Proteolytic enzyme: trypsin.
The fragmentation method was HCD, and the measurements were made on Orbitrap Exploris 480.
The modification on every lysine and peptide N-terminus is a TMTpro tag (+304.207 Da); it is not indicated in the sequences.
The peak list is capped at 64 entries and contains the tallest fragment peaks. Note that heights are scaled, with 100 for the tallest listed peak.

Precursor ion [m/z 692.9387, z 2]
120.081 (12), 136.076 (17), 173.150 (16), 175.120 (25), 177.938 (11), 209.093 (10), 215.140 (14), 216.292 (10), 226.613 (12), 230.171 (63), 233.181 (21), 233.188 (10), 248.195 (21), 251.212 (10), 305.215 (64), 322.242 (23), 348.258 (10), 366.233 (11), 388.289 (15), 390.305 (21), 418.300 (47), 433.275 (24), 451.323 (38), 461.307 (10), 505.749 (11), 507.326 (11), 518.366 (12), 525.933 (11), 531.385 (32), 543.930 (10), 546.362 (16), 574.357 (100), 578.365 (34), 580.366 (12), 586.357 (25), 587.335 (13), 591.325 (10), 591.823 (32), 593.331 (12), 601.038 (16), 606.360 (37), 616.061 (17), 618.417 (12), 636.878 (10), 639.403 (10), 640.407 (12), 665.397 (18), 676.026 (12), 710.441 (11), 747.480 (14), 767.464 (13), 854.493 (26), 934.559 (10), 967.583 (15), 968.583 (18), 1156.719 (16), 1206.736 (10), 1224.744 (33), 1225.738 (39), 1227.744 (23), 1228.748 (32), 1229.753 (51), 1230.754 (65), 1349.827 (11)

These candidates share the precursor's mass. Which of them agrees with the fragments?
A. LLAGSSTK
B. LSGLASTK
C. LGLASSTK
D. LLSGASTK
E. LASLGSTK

D (LLSGASTK). A count of matched b and y ions gives 7 for A, 6 for B, 5 for C, 10 for D and 5 for E.

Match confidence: 0.99
Annotated peaks: 305.215 tag ion | 390.305 a1 | 418.300 b1 | 451.323 y1 | 531.385 b2 | 618.417 b3 | 639.403 y3 | 710.441 y4 | 767.464 y5 | 854.493 y6 | 934.559 b7 | 967.583 y7 | 968.583 y7 M+1